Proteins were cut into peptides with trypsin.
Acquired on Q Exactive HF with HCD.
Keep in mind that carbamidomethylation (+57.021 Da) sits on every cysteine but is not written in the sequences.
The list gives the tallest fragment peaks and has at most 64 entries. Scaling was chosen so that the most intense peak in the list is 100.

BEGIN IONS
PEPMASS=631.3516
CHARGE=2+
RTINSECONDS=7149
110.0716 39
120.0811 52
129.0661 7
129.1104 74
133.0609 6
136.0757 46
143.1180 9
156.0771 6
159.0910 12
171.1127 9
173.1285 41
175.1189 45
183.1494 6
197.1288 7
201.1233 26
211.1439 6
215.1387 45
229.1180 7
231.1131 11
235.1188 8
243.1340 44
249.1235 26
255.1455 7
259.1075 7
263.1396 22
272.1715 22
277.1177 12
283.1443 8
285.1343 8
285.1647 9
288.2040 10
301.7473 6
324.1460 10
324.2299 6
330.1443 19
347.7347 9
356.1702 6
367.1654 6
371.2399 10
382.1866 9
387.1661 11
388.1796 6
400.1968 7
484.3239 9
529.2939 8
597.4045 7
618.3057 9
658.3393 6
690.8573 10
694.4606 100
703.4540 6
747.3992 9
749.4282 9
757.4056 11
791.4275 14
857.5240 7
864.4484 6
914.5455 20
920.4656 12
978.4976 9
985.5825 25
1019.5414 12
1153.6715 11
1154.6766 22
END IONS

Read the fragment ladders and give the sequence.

With a charge of 2+, the precursor at m/z 631.3516 amounts to 1260.689 Da as a neutral molecule.

We read the y series from the C-terminus, starting from water plus a proton (19.018):
y1 175.1189: +156.1011 = R
y2 272.1715: +97.0526 = P
y3 371.2399: +99.0684 = V
y4 484.3239: +113.0840 = L/I
y5 597.4045: +113.0806 = L/I
y6 694.4606: +97.0561 = P
y7 857.5240: +163.0634 = Y
y8 914.5455: +57.0215 = G
y9 985.5825: +71.0370 = A
Going from the last y ion to the whole peptide (MH+): 276.11 = a gap that could be E + F

Together the steps give (276.11 Da)AGYPLLVPR, with each open stretch written as its mass. L stands for leucine or isoleucine, which have the same mass.

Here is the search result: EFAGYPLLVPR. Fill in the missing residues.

EF weighs 276.111, for the gap of 276.11.
Calculated mass 1260.687 Da; observed 1260.689 Da.

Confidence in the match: 99%
Explained peaks: 694.4606 y(6), 120.0811 imm F, 136.0757 imm Y, 175.1189 y(1), 249.1235 a(2), 985.5825 y(9), 272.1715 y(2), 914.5455 y(8), 330.1443 b(3)-H2O, 277.1177 b(2), 387.1661 b(4)-H2O, 371.2399 y(3), 484.3239 y(4), 347.7347 y(6) 2+, 259.1075 b(2)-H2O, 857.5240 y(7), 197.1288 internal VP, 255.1455 y(2)-NH3, 597.4045 y(5), 129.0661 internal AG, 211.1439 internal PL, 324.2299 internal PLL, 183.1494 internal PL-CO